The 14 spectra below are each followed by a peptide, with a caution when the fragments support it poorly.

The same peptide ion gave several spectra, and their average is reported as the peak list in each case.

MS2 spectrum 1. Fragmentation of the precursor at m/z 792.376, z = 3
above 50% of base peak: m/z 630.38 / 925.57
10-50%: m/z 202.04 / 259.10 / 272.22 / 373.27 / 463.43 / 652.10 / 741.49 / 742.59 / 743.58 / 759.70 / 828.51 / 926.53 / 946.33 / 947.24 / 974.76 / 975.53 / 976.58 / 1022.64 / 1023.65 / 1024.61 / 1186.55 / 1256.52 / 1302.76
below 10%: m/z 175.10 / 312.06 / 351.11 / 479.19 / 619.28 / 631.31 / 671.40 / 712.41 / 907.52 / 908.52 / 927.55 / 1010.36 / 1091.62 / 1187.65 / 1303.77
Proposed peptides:
* SNGAGPFKSEPNS[Phospho]PPSAAAQKPR	98%
Mods: phosphorylation on S13
Backbone bonds with an ion: 9 of 22
Peak assignments: 175.10: y_1, 272.22: y_2, 741.49: y_7, 828.51: y_8, 925.57: y_9, 463.43: y_9++, 1022.64: y_10, 202.04: b_2, 259.10: b_3, 1186.55: b_12, 907.52: y_9-H2O, 908.52: y_9-NH3, 1091.62: y_11-H3PO4, 1302.76: y_13-H3PO4, 974.76: y_19-H3PO4++, 1010.36: y_20-H3PO4++, 312.06: b_4-H2O, 652.10: y_13-H3PO4++ or y_12++, 946.33: y_18-H3PO4++ or y_17++, 742.59: y_7 13C, 926.53: y_9 13C, 1187.65: b_12 13C

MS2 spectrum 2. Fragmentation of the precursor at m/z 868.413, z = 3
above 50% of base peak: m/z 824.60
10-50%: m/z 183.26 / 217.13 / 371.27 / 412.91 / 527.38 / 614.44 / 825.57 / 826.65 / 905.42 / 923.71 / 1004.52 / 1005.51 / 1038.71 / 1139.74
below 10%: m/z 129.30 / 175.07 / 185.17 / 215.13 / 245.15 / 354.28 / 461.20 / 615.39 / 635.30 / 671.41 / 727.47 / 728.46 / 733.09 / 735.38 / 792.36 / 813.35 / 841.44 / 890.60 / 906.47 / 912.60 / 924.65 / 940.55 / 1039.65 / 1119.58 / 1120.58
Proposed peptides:
* RM[Oxidation]SNDDGLVDEDTTDVPISGVPVR	99%
Mods: oxidation on M2
Backbone bonds with an ion: 14 of 23
Peak assignments: 175.07: y_1, 371.27: y_3, 527.38: y_5, 614.44: y_6, 727.47: y_7, 824.60: y_8, 412.91: y_8++, 923.71: y_9, 1038.71: y_10, 1139.74: y_11, 735.38: b_6, 792.36: b_7, 905.42: b_8, 1004.52: b_9, 1119.58: b_10, 733.09: b_13++, 890.60: b_16++, 354.28: y_3-NH3, 129.30: a_1, 615.39: y_6 13C, 825.57: y_8 13C, 924.65: y_9 13C, 1005.51: b_9 13C, 1039.65: y_10 13C, 1120.58: b_10 13C

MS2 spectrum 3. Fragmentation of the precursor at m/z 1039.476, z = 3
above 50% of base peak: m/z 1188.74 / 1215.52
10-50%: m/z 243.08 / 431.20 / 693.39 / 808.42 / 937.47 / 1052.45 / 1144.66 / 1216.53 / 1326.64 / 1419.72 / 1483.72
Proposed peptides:
* SDFDYLAQNVYKEDGGVYDEDYVQKR	90%
Mods: none
Backbone bonds with an ion: 8 of 25
Organism: Zea mays
Peak assignments: 431.20: y_3, 693.39: y_5, 808.42: y_6, 937.47: y_7, 1052.45: y_8, 1215.52: y_9, 1188.74: y_20++, 1326.64: y_22++, 1216.53: y_9 13C

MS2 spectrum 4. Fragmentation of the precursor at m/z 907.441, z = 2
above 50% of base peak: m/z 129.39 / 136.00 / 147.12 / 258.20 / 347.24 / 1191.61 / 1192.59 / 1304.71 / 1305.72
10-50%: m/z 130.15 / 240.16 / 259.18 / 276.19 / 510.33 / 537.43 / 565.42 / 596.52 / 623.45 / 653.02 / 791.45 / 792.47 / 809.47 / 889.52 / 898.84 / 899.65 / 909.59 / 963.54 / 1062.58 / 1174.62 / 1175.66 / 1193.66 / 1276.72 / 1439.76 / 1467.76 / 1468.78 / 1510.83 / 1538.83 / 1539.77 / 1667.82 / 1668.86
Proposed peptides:
* RFNFPEN[Deamidated]GVELYAEK	98%
Mods: deamidation on N7
Backbone bonds with an ion: 10 of 14
Peak assignments: 147.12: y_1, 276.19: y_2, 347.24: y_3, 510.33: y_4, 623.45: y_5, 1510.83: y_13, 565.42: b_4, 791.45: b_6, 963.54: b_8, 1062.58: b_9, 1191.61: b_10, 596.52: b_10++, 1304.71: b_11, 653.02: b_11++, 1467.76: b_12, 1538.83: b_13, 1667.82: b_14, 258.20: y_2-H2O, 889.52: b_7-NH3, 1174.62: b_10-NH3, 537.43: a_4, 1276.72: a_11, 1439.76: a_12, 898.84: precursor-H2O++, 136.00: imm. Y, 792.47: b_6 13C, 1175.66: b_10-NH3 13C, 1192.59: b_10 13C, 1305.72: b_11 13C, 1468.78: b_12 13C, 1539.77: b_13 13C, 1668.86: b_14 13C

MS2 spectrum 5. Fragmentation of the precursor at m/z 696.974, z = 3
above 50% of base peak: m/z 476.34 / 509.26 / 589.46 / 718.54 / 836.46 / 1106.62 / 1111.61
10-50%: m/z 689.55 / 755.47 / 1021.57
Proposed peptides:
* RM[Oxidation]TAIEEMAGM[Oxidation]DVLC[Carbamidomethyl]SDK	65%
* RM[Oxidation]TAIEEM[Oxidation]AGMDVLC[Carbamidomethyl]SDK	15%
* RMTAIEEM[Oxidation]AGM[Oxidation]DVLC[Carbamidomethyl]SDK	10%
Peak assignments, taking the likeliest candidate: 509.26: y_4, 836.46: y_7, 1111.61: y_10, 476.34: b_4, 589.46: b_5, 718.54: b_6, 1106.62: b_10

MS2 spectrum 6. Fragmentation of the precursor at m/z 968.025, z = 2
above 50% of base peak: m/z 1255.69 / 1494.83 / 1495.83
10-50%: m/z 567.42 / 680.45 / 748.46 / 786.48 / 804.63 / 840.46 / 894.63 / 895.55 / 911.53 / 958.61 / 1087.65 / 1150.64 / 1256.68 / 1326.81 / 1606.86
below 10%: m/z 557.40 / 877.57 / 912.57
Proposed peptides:
* TLLLPAAPAEGDADALAPTK	90%
Mods: none
Backbone bonds with an ion: 7 of 19
Peak assignments: 786.48: y_8, 958.61: y_10, 1087.65: y_11, 1255.69: y_13, 1326.81: y_14, 1494.83: y_16, 804.63: y_17++, 680.45: b_7, 1256.68: y_13 13C, 1495.83: y_16 13C

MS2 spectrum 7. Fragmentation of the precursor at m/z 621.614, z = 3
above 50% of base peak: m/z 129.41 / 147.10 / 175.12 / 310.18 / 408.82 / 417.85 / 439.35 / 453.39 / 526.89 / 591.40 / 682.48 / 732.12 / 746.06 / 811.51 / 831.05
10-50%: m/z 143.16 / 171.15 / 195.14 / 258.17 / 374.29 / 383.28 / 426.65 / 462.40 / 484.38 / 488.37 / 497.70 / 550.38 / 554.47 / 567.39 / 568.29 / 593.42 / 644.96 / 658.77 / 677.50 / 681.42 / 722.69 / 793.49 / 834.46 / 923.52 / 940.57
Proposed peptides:
* SSTAHHGSSAEEDGHIGLA	99%
Mods: none
Backbone bonds with an ion: 12 of 18
Peak assignments: 567.39: y_6, 682.48: y_7, 811.51: y_8, 940.57: y_9, 593.42: y_12++, 175.12: b_2, 484.38: b_5, 383.28: b_8++, 426.65: b_9++, 923.52: b_10, 462.40: b_10++, 526.89: b_11++, 591.40: b_12++, 677.50: b_14++, 746.06: b_15++, 831.05: b_17++, 147.10: a_2

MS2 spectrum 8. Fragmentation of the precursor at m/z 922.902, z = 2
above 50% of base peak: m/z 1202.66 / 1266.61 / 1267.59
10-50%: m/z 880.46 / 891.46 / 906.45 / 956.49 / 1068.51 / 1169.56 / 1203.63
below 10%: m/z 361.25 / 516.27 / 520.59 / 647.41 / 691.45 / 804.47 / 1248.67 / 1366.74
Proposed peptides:
* TAENYPTLSDNM[Oxidation]STER	60%
Peak assignments: 1068.51: y_9, 1169.56: y_10, 1266.61: y_11, 1248.67: y_11-H2O, 1267.59: y_11 13C

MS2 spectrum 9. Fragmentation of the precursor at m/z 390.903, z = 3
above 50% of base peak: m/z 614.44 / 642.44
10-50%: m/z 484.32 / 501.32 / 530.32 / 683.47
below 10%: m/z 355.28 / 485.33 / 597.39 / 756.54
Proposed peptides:
* RVDASILAAVR	60%
Peak assignments: 642.44: y_6 or b_6

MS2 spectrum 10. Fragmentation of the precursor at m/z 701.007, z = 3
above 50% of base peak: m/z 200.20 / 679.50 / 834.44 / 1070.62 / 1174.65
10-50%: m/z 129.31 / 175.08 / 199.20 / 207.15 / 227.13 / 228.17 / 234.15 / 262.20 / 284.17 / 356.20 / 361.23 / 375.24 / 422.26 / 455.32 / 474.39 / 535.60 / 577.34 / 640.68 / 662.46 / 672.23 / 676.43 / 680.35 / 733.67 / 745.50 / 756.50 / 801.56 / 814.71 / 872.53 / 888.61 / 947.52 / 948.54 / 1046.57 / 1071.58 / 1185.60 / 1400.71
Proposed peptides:
* TC[Carbamidomethyl]LVVQSQDPTAEHLMGSK	99%
Mods: carbamidomethylation on C2
Backbone bonds with an ion: 9 of 18
Peak assignments: 422.26: y_4, 801.56: y_7, 872.53: y_8, 1070.62: y_10, 1185.60: y_11, 1400.71: y_13, 814.71: y_15++, 262.20: b_2, 375.24: b_3, 474.39: b_4, 888.61: a_8, 234.15: y_2 or a_2, 1071.58: y_10 13C

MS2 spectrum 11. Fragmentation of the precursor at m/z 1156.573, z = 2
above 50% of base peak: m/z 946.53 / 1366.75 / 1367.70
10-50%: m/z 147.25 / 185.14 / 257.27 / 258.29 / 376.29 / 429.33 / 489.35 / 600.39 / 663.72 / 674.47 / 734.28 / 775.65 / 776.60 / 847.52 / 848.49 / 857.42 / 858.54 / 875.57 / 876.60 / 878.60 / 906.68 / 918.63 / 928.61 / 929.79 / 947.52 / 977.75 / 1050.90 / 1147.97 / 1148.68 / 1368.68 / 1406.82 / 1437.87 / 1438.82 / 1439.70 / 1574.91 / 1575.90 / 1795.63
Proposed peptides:
* VLGTFGYHAPEYAMTGQLTQK	99%
Mods: none
Backbone bonds with an ion: 11 of 20
Peak assignments: 147.25: y_1, 376.29: y_3, 489.35: y_4, 674.47: y_6, 775.65: y_7, 906.68: y_8, 977.75: y_9, 1366.75: y_12, 1437.87: y_13, 1574.91: y_14, 1050.90: y_19++, 875.57: b_8, 946.53: b_9, 1406.82: b_13, 257.27: y_2-H2O, 258.29: y_2-NH3, 600.39: y_5-NH3, 857.42: b_8-H2O, 928.61: b_9-H2O, 185.14: a_2, 847.52: a_8, 918.63: a_9, 1147.97: precursor-H2O++, 876.60: b_8 13C, 947.52: b_9 13C, 1367.70: y_12 13C, 1438.82: y_13 13C

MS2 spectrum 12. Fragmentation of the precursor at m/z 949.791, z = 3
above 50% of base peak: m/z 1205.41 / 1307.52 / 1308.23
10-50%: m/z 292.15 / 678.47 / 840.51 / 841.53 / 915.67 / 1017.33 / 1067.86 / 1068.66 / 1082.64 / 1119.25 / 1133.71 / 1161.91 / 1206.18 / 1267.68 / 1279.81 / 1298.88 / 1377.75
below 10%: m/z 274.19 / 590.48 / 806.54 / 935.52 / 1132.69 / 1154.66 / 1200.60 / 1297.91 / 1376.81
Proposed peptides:
* SM[Oxidation]GFSSTTPRPSNLTNAEIYSLQSSR	90%
Mods: oxidation on M2
Backbone bonds with an ion: 10 of 25
Peak assignments: 590.48: y_5, 840.51: y_7, 1082.64: y_9, 1267.68: y_11, 1017.33: y_18++, 678.47: y_18+++, 1067.86: y_19++, 1161.91: y_21++, 1205.41: y_22++, 1307.52: y_24++, 292.15: b_3, 935.52: y_8-H2O, 274.19: b_3-H2O, 841.53: y_7 13C

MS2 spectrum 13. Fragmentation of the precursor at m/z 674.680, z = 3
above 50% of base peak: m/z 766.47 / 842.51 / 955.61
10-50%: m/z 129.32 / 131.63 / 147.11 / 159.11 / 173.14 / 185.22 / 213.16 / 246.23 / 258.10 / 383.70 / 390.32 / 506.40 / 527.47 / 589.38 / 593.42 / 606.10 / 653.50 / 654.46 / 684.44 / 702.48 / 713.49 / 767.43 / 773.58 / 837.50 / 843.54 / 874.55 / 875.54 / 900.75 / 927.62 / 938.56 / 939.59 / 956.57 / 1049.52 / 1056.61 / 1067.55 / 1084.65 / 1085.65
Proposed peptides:
* SAVLRADELETALM[Oxidation]EMVK	85%
* SAVLRADELETALMEM[Oxidation]VK	10%
Mods: oxidation on M14
Backbone bonds with an ion: 13 of 17
Peak assignments, taking the likeliest candidate: 147.11: y_1, 246.23: y_2, 506.40: y_4, 653.50: y_5, 766.47: y_6, 383.70: y_6++, 837.50: y_7, 938.56: y_8, 1067.55: y_9, 589.38: y_15+++, 159.11: b_2, 258.10: b_3, 527.47: b_5, 713.49: b_7, 842.51: b_8, 955.61: b_9, 1084.65: b_10, 593.42: b_11++, 654.46: y_5 13C, 767.43: y_6 13C, 843.54: b_8 13C, 939.59: y_8 13C, 956.57: b_9 13C, 1085.65: b_10 13C

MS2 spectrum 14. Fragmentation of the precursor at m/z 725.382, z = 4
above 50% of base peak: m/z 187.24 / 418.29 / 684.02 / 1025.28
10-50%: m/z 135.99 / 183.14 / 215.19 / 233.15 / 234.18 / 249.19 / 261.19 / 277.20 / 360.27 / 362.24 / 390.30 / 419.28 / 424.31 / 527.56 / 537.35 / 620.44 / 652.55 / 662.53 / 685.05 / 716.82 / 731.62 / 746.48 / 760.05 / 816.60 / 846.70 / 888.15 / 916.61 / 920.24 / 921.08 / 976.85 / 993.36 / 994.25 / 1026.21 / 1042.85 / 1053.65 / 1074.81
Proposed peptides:
* TLFLYLVPIM[Oxidation]DDSAHLHGITNIPSSK	99%
Mods: oxidation on M10
Backbone bonds with an ion: 13 of 25
Peak assignments: 234.18: y_2, 418.29: y_4, 746.48: y_7, 916.61: y_9, 1053.65: y_10, 527.56: y_10++, 652.55: y_12++, 731.62: y_14++, 920.24: y_17++, 976.85: y_18++, 1025.28: y_19++, 684.02: y_19+++, 1074.81: y_20++, 716.82: y_20+++, 215.19: b_2, 362.24: b_3, 620.44: b_5-H2O, 187.24: a_2, 846.70: y_16++ or y_23+++, 135.99: imm. Y, 419.28: y_4 13C

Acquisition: The sample was taken from Zea mays. Fragmentation technique: HCD. Fragment masses are of low resolution, good to about 0.5 m/z.